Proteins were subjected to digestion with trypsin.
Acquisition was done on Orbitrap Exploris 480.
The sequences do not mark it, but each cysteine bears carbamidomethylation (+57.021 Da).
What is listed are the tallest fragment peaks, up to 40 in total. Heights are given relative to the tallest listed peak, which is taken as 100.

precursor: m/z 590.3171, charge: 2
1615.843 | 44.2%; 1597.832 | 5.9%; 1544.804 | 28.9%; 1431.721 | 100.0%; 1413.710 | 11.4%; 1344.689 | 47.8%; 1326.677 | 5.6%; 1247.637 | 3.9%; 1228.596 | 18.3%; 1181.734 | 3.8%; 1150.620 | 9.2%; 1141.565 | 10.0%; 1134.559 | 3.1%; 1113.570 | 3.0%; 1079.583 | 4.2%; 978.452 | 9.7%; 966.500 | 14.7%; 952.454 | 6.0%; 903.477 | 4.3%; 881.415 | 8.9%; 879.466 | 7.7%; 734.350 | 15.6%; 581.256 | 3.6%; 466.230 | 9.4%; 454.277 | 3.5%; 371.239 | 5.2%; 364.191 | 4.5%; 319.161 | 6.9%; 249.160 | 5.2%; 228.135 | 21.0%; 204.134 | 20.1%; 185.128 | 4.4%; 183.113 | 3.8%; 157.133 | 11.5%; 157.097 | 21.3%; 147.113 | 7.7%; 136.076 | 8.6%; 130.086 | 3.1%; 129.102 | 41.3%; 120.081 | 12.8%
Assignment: YLEEGLLNTK (prob. 60%); or GVYLETVVDGK (prob. 10%)
Measured neutral mass: 1178.620 Da
What each peak is under the best match:
* 147.113 = y1
* 903.477 = y8
* 129.102 = y1-H2O
* 130.086 = y1-NH3
* 249.160 = a2
* 136.076 = imm Y